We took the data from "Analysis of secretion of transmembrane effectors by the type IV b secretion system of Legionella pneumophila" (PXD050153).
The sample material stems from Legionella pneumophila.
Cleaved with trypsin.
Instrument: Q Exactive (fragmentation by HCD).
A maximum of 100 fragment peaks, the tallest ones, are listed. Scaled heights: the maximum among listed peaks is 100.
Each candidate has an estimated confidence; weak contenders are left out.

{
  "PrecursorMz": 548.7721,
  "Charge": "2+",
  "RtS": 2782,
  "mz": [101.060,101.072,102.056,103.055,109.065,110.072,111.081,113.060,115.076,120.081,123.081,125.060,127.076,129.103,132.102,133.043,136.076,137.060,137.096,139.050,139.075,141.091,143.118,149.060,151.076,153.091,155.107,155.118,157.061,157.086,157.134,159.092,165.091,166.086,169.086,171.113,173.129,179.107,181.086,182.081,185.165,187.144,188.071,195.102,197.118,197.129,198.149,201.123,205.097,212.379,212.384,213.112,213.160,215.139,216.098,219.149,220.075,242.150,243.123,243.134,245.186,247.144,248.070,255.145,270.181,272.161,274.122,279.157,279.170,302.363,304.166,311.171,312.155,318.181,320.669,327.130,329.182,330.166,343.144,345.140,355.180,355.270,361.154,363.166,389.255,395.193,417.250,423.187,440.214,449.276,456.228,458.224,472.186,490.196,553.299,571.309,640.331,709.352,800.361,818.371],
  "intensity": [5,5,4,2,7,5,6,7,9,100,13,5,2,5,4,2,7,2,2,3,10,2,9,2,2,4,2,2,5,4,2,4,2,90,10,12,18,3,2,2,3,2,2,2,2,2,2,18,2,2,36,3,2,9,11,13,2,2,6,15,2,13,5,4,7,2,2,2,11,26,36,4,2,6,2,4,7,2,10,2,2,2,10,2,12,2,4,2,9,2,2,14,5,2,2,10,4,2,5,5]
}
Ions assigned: 166.09 is y1 +F, 279.17 is y2 +L, 243.13 is b2 +LE, 330.17 is b3 +S, 458.22 is b4 +Q, 571.31 is b5 +L, 818.37 is b7 +C(+57.02)S, 312.16 is b3-H2O, 440.21 is b4-H2O, 553.30 is b5-H2O, 800.36 is b7-H2O, 215.14 is a2, 311.17 is internal-SQL-H2O, 327.13 is internal-ESQ-H2O, 329.18 is internal-SQL, 343.14 is internal-LC(+57.02)S-H2O, 345.14 is internal-ESQ, 361.15 is internal-LC(+57.02)S, 101.07 is Q immonium, 102.06 is E immonium, 120.08 is F immonium, 133.04 is C(cam) immonium
Peptide: LESQLC(+57.02)SLF
Certainty: 0.99
Modified residues: carbamidomethylation on C6
Mass error: +2.4 ppm
Bonds covered: 6 of 8
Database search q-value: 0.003
Source protein: ATP-dependent zinc metalloprotease FtsH (ftsH, A0AAN5T7W4)
Position in protein: 466-474
Species: Legionella pneumophila
Peptide ends: one end was not made by the enzyme